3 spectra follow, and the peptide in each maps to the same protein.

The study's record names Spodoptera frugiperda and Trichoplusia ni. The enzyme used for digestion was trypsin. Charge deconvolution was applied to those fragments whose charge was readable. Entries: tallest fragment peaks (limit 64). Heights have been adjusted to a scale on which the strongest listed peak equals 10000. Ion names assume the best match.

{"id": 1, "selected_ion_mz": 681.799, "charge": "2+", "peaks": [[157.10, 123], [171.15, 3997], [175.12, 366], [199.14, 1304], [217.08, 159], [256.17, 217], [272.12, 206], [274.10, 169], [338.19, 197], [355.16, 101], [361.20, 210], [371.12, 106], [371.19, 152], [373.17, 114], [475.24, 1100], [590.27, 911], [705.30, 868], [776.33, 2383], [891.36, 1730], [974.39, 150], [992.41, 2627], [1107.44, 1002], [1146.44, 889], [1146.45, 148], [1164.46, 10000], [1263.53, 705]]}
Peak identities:
y1 +R	175.12
y2 +W	361.20
y3 +N	475.24
y4 +D	590.27
y5 +D	705.30
y6 +A	776.33
y7 +D	891.36
y8 +T	992.41
y9 +D	1107.44
y10 +G	1164.46
y11 +V	1263.53
b2 +VV	199.14
b3 +G	256.17
b4 +D	371.19
y10-H2O	1146.44
a2	171.15
internal VG	157.10
internal DT	217.08
internal VGD	272.12
internal GDT	274.10
internal VGDT	373.17
Call: VVGDTDADDNWR
Confidence: confident

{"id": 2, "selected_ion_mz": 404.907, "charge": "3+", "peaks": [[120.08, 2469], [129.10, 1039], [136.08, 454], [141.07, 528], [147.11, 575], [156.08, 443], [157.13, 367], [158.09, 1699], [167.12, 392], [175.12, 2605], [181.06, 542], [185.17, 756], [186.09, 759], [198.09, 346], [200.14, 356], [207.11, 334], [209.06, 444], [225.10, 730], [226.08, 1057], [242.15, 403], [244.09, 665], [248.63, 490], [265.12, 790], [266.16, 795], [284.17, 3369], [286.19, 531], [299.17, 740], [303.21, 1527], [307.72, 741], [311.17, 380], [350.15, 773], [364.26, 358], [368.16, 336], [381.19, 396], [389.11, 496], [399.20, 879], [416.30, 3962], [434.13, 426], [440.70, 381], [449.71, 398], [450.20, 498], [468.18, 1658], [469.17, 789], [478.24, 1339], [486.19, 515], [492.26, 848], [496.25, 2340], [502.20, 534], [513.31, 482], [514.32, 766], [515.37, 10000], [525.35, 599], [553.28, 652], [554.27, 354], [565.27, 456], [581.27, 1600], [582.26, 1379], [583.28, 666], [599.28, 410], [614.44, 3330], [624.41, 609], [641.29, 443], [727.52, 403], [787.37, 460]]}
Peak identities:
y1 +R	175.12
y2 +K	303.21
y3 +I	416.30
y4 +V	515.37
y5 +V	614.44
y5++	307.72
y6 +L	727.52
y6++	364.26
b4	486.19
b5 +L	599.28
y1-NH3	158.09
y2-NH3	286.19
y3-NH3++	200.14
b2-H2O	225.10
b2-NH3	226.08
b4-H2O	468.18
b4-NH3	469.17
b5-H2O	581.27
b5-NH3	582.26
internal NE	244.09
Call: QNENLVVIKR
Confidence: confident

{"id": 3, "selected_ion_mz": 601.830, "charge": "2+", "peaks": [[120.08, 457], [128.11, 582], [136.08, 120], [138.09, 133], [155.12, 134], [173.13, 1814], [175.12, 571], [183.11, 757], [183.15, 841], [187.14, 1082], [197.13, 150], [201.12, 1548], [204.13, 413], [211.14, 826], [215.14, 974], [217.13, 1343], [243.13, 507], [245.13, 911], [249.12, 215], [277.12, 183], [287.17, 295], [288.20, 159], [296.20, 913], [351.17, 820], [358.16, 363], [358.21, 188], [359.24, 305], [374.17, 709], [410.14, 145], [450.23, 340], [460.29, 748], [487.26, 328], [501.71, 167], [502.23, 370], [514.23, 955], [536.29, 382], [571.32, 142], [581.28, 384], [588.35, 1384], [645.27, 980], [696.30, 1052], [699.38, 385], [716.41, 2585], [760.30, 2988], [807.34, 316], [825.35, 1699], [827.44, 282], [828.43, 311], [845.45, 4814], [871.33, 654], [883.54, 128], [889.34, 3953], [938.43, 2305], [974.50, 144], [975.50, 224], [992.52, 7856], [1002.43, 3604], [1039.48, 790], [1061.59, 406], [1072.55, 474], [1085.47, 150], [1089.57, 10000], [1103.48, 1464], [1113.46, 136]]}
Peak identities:
y1 +R	175.12
y2 +L	288.20
y3 +A	359.24
y4 +T	460.29
y5 +Q	588.35
y6 +Q	716.41
y7 +E	845.45
y8 +F	992.52
y9 +P	1089.57
b2 +LP	211.14
b3 +F	358.21
b4 +E	487.26
y5-NH3	571.32
y6-NH3	699.38
y7-H2O	827.44
y7-NH3	828.43
y8-H2O	974.50
y9-NH3	1072.55
y9-H2O++	536.29
a2	183.15
internal PF-CO	217.13
internal PF	245.13
internal FE-CO	249.12
internal FE	277.12
internal PFE	374.17
internal PFEQ	502.23
F immonium	120.08
Call: LPFEQQTALR
Confidence: confident

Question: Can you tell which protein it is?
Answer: LOW QUALITY PROTEIN: importin-5-like (LOC113492859, A0A7E5VDK5, Trichoplusia ni).

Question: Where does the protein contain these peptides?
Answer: LPFEQQTALR (90-99), QNENLVVIKR (175-184), VVGDTDADDNWR (274-285).

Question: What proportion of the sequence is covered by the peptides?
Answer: In residues: 32 of 1104, or 3%.